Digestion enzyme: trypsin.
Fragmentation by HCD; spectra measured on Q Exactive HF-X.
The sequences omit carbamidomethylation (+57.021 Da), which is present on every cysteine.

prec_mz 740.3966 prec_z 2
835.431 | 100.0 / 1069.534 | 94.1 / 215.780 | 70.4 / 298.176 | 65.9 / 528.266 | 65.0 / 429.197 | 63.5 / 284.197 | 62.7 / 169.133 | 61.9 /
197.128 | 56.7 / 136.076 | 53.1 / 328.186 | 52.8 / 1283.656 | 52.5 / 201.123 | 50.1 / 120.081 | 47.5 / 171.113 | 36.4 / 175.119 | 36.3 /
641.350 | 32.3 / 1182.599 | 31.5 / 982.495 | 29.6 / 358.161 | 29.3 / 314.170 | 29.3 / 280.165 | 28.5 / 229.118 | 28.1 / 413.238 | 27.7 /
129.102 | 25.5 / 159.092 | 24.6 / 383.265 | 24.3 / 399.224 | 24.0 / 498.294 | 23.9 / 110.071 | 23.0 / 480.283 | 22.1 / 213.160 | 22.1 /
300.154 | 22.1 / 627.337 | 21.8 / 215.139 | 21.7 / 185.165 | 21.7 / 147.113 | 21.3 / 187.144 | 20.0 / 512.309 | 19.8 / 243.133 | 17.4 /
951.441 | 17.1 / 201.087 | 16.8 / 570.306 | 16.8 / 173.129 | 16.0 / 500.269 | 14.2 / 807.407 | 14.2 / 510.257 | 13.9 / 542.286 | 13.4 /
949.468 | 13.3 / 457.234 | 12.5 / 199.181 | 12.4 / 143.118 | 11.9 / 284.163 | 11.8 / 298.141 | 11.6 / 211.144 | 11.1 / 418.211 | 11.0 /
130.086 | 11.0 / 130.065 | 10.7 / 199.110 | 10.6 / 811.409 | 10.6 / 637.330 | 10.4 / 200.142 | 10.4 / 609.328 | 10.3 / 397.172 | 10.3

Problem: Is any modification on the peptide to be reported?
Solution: Modifications to report: none.

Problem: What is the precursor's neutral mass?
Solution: 1478.779 Da, i.e. (m/z − 1.00728) × 2.

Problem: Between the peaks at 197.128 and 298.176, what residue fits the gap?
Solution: Observed 101.048, residue mass 101.048, matched to threonine (T).

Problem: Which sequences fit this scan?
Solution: {"PVTISFPTPTYTR": "99%"}

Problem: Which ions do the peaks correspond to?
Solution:
- 835.431: y(7)
- 1069.534: y(9)
- 298.176: b(3)
- 169.133: a(2)
- 197.128: b(2)
- 136.076: immonium Y
- 1283.656: y(11)
- 120.081: immonium F
- 175.119: y(1)
- 1182.599: y(10)
- 982.495: y(8)
- 280.165: b(3)-18
- 498.294: b(5)
- 480.283: b(5)-18
- 300.154: int. TPT
- 637.330: y(5)

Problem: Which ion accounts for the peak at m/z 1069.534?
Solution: The peak at m/z 1069.534 is the ion y(9), which here means the last 9 residues (SFPTPTYTR), charge 1+.